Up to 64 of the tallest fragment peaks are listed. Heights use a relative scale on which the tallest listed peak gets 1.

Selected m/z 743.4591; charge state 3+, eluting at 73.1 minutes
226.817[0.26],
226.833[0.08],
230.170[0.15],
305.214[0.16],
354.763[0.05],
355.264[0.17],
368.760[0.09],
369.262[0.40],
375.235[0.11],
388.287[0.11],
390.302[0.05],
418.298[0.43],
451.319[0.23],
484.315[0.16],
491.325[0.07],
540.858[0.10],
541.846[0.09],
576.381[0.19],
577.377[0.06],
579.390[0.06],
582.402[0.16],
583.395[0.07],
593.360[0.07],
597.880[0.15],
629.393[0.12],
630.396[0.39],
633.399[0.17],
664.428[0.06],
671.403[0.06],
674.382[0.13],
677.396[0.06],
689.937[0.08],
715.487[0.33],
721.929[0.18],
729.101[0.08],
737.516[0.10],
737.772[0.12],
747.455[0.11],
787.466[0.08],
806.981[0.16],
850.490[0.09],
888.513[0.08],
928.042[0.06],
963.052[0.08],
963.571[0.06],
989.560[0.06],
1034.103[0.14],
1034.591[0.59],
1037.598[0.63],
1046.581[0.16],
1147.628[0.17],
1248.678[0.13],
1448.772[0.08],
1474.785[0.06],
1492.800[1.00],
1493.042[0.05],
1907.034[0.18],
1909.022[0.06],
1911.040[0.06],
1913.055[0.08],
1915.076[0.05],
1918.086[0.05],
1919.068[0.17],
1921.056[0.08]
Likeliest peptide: [+304.2071]-K[+304.2071]MVINALN[+0.9840]ANVK[+304.2071], near certain
Mods: a TMTpro tag on the N-terminus, a TMTpro tag on K1, deamidation on N8 and a TMTpro tag on K12
Precursor mass error: +0.5 ppm
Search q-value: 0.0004
Observed mass: 2227.355 Da
Labelled peaks: cleaved tag (305.214) | b1++ (369.262) | y1+ (451.319) | b3++ (484.315) | b4++ (540.858) | b5++ (597.880) | b6++ (633.399) | y3+ (664.428) | b7++ (689.937) | b1+ (737.516) | b8++ (747.455) | y5+ (850.490) | y6+ (963.571)

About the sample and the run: The proteins were cleaved with trypsin. The data come from Orbitrap Fusion Lumos.